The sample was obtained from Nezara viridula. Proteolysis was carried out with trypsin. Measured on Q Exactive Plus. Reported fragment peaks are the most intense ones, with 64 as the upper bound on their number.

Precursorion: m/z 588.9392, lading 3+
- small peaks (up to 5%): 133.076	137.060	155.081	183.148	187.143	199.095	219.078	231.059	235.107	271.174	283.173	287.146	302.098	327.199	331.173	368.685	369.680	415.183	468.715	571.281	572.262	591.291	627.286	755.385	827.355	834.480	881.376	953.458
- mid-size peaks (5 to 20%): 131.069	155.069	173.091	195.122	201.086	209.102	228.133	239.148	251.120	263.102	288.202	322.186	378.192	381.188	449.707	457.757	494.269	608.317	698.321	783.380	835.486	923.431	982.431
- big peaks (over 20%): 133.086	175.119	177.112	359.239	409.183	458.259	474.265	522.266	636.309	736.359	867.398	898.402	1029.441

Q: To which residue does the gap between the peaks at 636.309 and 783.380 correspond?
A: Spacing 147.071 -> phenylalanine (F), residue mass 147.068.

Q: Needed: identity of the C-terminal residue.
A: Arginine [R].

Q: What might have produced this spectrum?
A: AEAHINFDMFDDAIR - almost certain

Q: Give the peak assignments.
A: {"a2": 173.091, "y1": 175.119, "b2": 201.086, "int(AH)": 209.102, "int(IN)": 228.133, "int(DD)": 231.059, "int(FD-CO)": 235.107, "int(FD)": 263.102, "y2-NH3": 271.174, "y2": 288.202, "int(DDA)": 302.098, "int(AHI)": 322.186, "y3": 359.239, "y6^2": 368.685, "a4": 381.188, "b4": 409.183, "int(DDAI)": 415.183, "b8^2": 449.707, "y4": 474.265, "a5": 494.269, "b5": 522.266, "y5-H2O": 571.281, "y5-NH3": 572.262, "a6": 608.317, "b6": 636.309, "y6": 736.359, "a7": 755.385, "b7": 783.380, "y7": 867.398, "b8-NH3": 881.376, "b8": 898.402, "y8": 982.431, "b9": 1029.441}

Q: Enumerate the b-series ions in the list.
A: b2, b4, b5, b6, b7, b8 and b9.

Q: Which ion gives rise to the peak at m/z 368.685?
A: m/z 368.685, ion y6^2, the last 6 residues (FDDAIR), charge 2+.

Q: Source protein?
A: J domain-containing protein (NEZAVI_LOCUS12005, A0A9P0HIW6), residues 341 to 355.